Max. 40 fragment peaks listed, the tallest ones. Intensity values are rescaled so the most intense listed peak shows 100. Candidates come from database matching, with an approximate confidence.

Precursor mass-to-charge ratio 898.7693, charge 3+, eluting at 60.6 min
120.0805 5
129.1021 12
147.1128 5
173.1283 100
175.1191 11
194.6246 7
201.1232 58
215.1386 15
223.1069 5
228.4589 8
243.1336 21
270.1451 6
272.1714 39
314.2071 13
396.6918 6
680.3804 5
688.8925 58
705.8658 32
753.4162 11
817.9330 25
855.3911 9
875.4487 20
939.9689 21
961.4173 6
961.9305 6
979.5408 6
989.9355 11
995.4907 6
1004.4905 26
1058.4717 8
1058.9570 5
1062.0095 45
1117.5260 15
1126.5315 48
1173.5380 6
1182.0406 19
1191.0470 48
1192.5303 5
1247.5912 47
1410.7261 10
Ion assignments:
ion	m/z
a2	173.1283
y1	175.1191
b2	201.1232
int(LE-CO)	215.1386
int(LE)	243.1336
y2	272.1714
b3	314.2071
y11-NH3^2+	680.3804
y11^2+	688.8925
y12^2+	753.4162
y13^2+	817.9330
y14^2+	875.4487
y15^2+	939.9689
y16-H2O^2+	995.4907
y16^2+	1004.4905
y17^2+	1062.0095
y18-H2O^2+	1117.5260
y18^2+	1126.5315
y19-H2O^2+	1182.0406
y19^2+	1191.0470
y20^2+	1247.5912
Possible identities:
- SILEEDEEDEEPPRVLLYHEPR, probability 99%
Chemical formula: C117H180N30O43; Precursor mass error: +1.5 ppm; Bond coverage: 12 of 21; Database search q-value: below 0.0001; Protein match: PWWP domain-containing DNA repair factor 3A (PWWP3A, Q2TAK8); Protein positions: 386-407; Protein's organism: Homo sapiens; Neutral mass: 2693.286 Da; Order not shown by the fragments: S1-I2, P12-E20

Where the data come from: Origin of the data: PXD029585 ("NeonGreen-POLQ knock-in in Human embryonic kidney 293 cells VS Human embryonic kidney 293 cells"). Organism: Homo sapiens. Enzymatic digestion was performed using trypsin. The fragmentation method was HCD, and the measurements were made on Orbitrap Exploris 480.